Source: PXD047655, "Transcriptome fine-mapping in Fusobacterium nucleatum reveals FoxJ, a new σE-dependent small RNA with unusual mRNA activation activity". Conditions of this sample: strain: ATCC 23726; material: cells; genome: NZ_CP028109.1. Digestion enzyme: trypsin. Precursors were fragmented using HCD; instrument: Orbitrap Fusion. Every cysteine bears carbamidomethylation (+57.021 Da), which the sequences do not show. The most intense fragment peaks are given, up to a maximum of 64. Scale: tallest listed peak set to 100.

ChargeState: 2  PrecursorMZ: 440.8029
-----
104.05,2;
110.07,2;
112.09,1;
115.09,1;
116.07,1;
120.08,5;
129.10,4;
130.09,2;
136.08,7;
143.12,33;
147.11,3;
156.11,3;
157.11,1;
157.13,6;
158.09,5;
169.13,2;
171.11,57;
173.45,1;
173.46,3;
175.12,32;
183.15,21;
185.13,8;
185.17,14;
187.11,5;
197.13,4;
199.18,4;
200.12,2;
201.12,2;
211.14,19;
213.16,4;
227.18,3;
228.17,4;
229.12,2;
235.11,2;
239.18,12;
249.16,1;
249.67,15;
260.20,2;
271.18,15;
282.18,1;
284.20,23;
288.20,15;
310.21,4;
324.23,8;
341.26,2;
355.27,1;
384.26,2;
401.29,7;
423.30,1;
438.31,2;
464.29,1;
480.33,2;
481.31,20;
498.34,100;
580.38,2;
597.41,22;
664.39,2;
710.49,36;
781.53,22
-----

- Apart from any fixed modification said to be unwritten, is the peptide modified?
  No.

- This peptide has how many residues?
  8 residues long.

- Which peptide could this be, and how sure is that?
  VALVPILR (confidence 0.99)

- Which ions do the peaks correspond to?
  112.09 imm. R-NH3, 143.12 a2+, 157.11 y1-H2O+, 157.13 internal AL-CO, 158.09 y1-NH3+, 169.13 internal VP-CO, 171.11 b2+, 175.12 y1+, 183.15 internal PI-CO, 185.13 internal AL, 185.17 internal LV-CO, 197.13 internal VP, 199.18 internal IL-CO, 211.14 internal PI, 213.16 internal LV, 227.18 internal IL, 249.67 y4++, 271.18 y2-NH3+, 284.20 b3+, 288.20 y2+, 310.21 internal LVP, 324.23 internal PIL, 384.26 y3-NH3+, 401.29 y3+, 423.30 internal LVPI, 480.33 y4-H2O+, 481.31 y4-NH3+, 498.34 y4+, 580.38 y5-NH3+, 597.41 y5+, 710.49 y6+, 781.53 y7+

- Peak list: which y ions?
  y1, y2, y3, y4, y5, y6 and y7.

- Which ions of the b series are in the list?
  b2 and b3.

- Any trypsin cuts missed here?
  It has none.